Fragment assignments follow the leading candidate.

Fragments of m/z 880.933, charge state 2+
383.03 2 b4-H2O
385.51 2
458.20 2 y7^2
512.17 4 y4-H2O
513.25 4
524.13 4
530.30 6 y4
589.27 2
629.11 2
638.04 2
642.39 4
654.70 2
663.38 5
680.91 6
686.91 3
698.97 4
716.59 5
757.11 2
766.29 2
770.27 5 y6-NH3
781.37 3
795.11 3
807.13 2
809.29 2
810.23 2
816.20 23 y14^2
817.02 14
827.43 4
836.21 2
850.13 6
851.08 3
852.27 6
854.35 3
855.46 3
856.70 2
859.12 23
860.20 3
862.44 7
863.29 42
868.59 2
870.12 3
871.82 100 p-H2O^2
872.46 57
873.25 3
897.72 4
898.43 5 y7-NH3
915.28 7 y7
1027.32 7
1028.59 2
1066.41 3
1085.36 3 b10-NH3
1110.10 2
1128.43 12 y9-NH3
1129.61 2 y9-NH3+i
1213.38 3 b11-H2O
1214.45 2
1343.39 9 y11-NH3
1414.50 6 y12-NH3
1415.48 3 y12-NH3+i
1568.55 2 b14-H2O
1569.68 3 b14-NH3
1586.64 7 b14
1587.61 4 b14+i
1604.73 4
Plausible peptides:
* ETVASQTEQQEQARR [confident]
Elemental formula: C69H117N25O29
Matched intensity: 44%
Protein: Protein translocase subunit SecA (secA, A0A2T5IMH3)
Organism: Trichococcus patagoniensis
Measured neutral mass: 1759.851 Da
Order not shown by the fragments: T2-E8, Q9-E11, Q12-R14

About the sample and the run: This sample is of Trichococcus patagoniensis origin. Sample conditions: strain: DSM 18806T; material: cells; treatment: growth at 30 °C; extract: French press lysate, in-gel tryptic digest; fraction: gel slice a. Enzyme: trypsin. Run on LTQ Orbitrap, fragmented with CID. The fragment scans are low resolution (about ±0.5 m/z).